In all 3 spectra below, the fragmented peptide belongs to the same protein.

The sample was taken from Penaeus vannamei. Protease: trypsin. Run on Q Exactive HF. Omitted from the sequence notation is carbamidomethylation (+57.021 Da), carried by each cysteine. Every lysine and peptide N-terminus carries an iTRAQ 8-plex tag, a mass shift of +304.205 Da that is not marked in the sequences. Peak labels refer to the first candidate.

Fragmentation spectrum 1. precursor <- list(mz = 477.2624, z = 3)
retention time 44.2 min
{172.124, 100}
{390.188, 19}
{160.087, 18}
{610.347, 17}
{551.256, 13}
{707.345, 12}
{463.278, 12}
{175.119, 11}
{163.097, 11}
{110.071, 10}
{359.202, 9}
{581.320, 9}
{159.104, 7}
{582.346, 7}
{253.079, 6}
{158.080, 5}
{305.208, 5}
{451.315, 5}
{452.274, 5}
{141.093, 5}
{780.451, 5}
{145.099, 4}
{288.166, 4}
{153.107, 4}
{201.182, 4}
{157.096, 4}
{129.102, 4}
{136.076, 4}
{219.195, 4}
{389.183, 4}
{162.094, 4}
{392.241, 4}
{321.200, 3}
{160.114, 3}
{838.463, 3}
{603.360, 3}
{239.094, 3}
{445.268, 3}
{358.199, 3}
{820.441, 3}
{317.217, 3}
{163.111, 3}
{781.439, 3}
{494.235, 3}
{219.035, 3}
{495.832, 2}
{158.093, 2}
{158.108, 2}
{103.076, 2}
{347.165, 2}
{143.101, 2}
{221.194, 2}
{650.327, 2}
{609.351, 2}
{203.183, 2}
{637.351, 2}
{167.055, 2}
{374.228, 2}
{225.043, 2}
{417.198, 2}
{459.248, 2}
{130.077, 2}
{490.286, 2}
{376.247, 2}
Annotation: [(175.119, "y1 +R"), (347.165, "y3 +GD"), (494.235, "y4 +F"), (551.256, "y5 +G"), (650.327, "y6 +V"), (707.345, "y7 +G"), (820.441, "y8 +I"), (392.241, "b1 +S"), (463.278, "b2 +A"), (610.347, "b3 +F"), (780.451, "b5 +IG"), (158.093, "y1-17"), (445.268, "b2-18"), (582.346, "a3")]
Matches: {"SAFIGVGFGDR": "99%"}

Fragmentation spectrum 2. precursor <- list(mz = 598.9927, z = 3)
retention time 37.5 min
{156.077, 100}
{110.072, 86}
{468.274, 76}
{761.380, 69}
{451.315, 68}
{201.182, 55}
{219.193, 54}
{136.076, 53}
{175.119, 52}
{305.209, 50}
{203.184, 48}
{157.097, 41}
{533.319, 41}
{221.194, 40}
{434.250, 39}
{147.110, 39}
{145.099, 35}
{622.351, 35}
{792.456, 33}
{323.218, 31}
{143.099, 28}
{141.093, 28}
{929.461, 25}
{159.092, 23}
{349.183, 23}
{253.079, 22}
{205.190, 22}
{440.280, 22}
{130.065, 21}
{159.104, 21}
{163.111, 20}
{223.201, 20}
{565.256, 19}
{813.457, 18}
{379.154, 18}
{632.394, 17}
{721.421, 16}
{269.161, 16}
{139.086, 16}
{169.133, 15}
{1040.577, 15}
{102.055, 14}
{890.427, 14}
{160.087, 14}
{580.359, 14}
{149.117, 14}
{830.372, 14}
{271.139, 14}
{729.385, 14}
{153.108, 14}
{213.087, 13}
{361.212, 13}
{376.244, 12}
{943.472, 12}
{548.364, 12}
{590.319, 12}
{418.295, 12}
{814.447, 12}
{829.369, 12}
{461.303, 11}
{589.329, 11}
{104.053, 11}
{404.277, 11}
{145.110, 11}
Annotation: [(175.119, "y1 +R"), (349.183, "y3 +SS"), (565.256, "y5 +TD"), (761.380, "y7 +PV"), (890.427, "y8 +E"), (468.274, "b1 +Y"), (622.351, "b3 +PG"), (721.421, "b4 +V"), (792.456, "b5 +A"), (440.280, "a1"), (102.055, "immonium E"), (136.076, "immonium Y")]
Matches: {"YPGVAIEPVTDSSR": "99%"}

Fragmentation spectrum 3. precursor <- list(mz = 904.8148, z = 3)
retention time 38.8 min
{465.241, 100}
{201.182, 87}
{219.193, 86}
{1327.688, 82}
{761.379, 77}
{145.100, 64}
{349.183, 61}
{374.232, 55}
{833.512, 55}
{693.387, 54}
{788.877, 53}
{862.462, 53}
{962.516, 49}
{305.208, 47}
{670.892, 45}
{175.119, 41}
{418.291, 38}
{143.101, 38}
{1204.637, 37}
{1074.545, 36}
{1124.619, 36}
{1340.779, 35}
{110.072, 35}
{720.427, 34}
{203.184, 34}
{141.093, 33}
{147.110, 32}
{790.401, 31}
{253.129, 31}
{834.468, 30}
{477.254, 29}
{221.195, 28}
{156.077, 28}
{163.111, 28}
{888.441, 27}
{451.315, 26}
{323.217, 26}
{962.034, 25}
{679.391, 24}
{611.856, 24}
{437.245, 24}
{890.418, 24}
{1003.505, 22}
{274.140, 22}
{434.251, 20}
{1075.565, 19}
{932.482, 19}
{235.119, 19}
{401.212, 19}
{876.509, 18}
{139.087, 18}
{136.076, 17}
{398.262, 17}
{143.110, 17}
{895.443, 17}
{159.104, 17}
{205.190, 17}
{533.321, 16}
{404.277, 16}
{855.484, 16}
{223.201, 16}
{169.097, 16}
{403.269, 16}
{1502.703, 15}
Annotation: [(175.119, "y1 +R"), (349.183, "y3 +SS"), (761.379, "y7"), (890.418, "y8 +E"), (1003.505, "y9 +I"), (1074.545, "y10 +A"), (1327.688, "y13 +PGV"), (962.034, "y15(2+) +KY"), (1124.619, "y18(2+) +PID"), (465.241, "b1 +C"), (790.401, "b4 +PID"), (611.856, "b5(2+) +K"), (693.387, "b6(2+) +Y"), (855.484, "b10(2+)"), (437.245, "a1"), (136.076, "immonium Y")]
Matches: {"CPIDKYPGVAIEPVTDSSR": "99%"}

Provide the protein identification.
Putative NECAP-like protein (C7M84_025135, A0A423TZ39).

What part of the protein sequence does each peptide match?
CPIDKYPGVAIEPVTDSSR (69-87), YPGVAIEPVTDSSR (74-87), SAFIGVGFGDR (100-110).

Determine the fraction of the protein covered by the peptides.
11% of the protein: 30 of 273 residues.